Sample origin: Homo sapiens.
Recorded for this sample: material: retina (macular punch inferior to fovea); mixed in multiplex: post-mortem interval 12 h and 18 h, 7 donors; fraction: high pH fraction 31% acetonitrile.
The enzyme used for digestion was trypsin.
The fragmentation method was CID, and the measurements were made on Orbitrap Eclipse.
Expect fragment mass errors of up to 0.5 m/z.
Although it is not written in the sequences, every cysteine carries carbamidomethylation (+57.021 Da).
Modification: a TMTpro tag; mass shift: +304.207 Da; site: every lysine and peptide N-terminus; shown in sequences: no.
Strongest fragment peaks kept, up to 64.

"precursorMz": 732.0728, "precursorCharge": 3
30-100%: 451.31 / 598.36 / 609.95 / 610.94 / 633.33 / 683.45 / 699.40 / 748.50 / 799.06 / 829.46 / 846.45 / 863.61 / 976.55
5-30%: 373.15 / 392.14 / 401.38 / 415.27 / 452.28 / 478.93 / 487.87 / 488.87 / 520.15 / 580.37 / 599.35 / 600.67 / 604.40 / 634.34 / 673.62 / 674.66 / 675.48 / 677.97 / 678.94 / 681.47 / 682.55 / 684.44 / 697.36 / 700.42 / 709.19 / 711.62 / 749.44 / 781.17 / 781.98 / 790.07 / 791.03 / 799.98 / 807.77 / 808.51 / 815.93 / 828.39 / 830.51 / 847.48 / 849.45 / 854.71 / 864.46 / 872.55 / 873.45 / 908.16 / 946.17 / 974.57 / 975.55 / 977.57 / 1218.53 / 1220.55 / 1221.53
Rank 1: TLNPVFN[+0.9840]EQFTFK
Match confidence: high
PTMs: deamidation on N7
Molecular formula: C91[13C]14H158N18[15N]4O28
Explained intensity: 72%
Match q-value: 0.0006
Taxon: Homo sapiens
Observed mass: 2193.197 Da
Residues the ladder does not order: T1-N3, P4-V5, N7-E8
Peak identities: [(451.31, "y1"), (452.28, "y1 isotope"), (487.87, "y5++"), (488.87, "b6++"), (580.37, "y2-H2O"), (598.36, "y2"), (599.35, "y2 isotope"), (609.95, "y7++"), (610.94, "b8++"), (633.33, "b3"), (634.34, "b3 isotope"), (683.45, "y8++"), (699.40, "y3"), (700.42, "y3 isotope"), (748.50, "b10++"), (790.07, "b11-H2O++"), (799.06, "b11++"), (828.39, "y4-H2O"), (829.46, "b5"), (830.51, "b5 isotope"), (846.45, "y4"), (847.48, "y4 isotope"), (863.61, "b12-H2O++"), (872.55, "b12++"), (974.57, "y5"), (975.55, "y5 isotope"), (976.55, "b6"), (977.57, "b6 isotope"), (1218.53, "y7"), (1220.55, "b8"), (1221.53, "b8 isotope")]